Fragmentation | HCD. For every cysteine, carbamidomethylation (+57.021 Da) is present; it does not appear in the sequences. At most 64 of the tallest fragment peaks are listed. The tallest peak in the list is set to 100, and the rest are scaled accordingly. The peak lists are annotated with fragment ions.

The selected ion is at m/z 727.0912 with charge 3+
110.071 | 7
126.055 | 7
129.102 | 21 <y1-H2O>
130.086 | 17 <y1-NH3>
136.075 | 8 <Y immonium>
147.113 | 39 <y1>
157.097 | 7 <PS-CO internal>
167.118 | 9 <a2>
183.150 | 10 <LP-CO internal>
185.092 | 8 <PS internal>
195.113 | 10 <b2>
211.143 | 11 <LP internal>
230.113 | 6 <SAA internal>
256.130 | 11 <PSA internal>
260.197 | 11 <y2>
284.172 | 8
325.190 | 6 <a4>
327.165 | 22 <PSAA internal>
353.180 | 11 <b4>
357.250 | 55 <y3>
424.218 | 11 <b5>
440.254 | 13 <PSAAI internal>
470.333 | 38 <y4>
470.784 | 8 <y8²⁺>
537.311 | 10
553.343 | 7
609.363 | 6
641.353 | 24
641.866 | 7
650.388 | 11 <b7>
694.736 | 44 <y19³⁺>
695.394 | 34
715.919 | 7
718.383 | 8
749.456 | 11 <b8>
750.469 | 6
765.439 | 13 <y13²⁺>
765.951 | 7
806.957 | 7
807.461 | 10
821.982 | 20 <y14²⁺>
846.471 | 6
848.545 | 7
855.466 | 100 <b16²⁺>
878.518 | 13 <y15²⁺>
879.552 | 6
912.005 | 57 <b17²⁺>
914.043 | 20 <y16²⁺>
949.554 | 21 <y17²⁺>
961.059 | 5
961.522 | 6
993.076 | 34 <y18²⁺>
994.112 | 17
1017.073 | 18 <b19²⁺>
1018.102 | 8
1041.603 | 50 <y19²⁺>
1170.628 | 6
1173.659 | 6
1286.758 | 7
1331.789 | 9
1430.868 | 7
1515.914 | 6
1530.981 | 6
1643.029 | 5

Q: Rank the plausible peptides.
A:
1) PPSAAILVVYLDRAQDLPLK (0.90)